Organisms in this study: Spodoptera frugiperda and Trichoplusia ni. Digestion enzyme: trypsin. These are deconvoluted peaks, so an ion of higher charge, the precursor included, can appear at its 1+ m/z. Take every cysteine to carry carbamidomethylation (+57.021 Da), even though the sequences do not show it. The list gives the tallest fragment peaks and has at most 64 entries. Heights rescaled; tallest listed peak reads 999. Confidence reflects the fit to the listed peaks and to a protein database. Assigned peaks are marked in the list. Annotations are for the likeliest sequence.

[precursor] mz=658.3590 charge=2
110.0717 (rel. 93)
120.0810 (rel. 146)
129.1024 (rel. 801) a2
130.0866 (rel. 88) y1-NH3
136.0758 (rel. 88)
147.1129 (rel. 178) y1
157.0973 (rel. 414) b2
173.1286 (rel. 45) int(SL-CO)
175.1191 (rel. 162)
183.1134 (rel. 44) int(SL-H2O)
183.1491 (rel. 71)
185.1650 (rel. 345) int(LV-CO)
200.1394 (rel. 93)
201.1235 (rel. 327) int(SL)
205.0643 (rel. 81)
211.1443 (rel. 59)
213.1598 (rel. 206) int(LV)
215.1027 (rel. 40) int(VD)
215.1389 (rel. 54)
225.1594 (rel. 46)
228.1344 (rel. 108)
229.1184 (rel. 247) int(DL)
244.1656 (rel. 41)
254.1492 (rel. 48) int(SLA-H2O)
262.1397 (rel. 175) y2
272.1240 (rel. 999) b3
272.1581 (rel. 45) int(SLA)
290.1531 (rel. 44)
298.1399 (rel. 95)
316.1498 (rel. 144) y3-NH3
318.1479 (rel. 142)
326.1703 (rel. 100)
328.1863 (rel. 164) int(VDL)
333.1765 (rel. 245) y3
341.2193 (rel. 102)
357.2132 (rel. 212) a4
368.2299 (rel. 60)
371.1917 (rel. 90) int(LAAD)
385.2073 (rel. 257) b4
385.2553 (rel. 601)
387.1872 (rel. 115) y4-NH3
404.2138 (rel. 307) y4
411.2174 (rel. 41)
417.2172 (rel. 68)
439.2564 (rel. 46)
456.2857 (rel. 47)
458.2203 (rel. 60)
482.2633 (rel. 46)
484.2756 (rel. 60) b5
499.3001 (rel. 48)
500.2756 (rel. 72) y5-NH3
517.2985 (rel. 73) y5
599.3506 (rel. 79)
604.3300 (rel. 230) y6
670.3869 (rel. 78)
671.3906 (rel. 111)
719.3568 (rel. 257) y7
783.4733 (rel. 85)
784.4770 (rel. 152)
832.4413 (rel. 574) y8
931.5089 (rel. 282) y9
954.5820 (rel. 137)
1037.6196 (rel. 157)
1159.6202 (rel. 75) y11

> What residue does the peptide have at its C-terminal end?
Residue: lysine (K).

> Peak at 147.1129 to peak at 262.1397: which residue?
Difference 115.0268, in line with aspartate (D) (residue mass 115.0269).

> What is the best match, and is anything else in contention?
1. GVDLVLN[+0.9840]SLAADK - 99%

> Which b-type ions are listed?
b2, b3, b4 and b5.